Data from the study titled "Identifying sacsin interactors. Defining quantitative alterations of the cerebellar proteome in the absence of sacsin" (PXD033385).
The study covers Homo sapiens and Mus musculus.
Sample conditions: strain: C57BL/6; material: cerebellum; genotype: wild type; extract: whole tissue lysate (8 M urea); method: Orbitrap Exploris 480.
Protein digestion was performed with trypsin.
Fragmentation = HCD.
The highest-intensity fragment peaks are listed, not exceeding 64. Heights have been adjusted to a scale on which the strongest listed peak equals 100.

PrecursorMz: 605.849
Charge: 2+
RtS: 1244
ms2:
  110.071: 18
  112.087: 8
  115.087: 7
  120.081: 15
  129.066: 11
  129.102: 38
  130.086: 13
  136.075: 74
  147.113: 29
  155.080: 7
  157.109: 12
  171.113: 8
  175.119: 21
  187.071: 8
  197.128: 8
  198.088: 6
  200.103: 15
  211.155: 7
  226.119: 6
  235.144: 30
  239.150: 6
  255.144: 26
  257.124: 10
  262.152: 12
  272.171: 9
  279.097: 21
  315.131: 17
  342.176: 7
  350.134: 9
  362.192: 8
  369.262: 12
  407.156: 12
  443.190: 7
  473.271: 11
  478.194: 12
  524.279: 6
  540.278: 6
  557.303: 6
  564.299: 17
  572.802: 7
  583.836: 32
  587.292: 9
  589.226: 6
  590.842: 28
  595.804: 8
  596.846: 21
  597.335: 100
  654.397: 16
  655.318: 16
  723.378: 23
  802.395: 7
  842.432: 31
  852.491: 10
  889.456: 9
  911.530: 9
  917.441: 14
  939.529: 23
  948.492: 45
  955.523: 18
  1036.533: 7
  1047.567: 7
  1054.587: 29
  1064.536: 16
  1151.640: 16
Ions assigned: [(175.119, "y1 +R"), (272.171, "y2 +P"), (557.303, "y5 +PTS"), (842.432, "y8 +PTS"), (955.523, "y9 +L"), (1054.587, "y10 +V"), (369.262, "b3 +RVL"), (654.397, "b6 +PTS"), (852.491, "b8 +PT"), (939.529, "b9 +S"), (157.109, "y1-18"), (255.144, "y2-17"), (342.176, "y3-17"), (540.278, "y5-17"), (239.150, "b2-17"), (911.530, "a9"), (596.846, "parent-18^2"), (597.335, "parent-17^2"), (112.087, "imm R-17")]
Ranking: {"RVLPTSPTSPR": "confident, 99%"}
Mods: none
Elemental formula: C52H91N17O16
Bonds covered: 7 of 10
Protein match: SH3 and multiple ankyrin repeat domains protein 1 (Shank1, D3YZU1)
Position in protein: 1531-1541
Taxon: Mus musculus
Observed mass: 1209.683 Da
Stretches of unproven order: P4-S6, P7-T8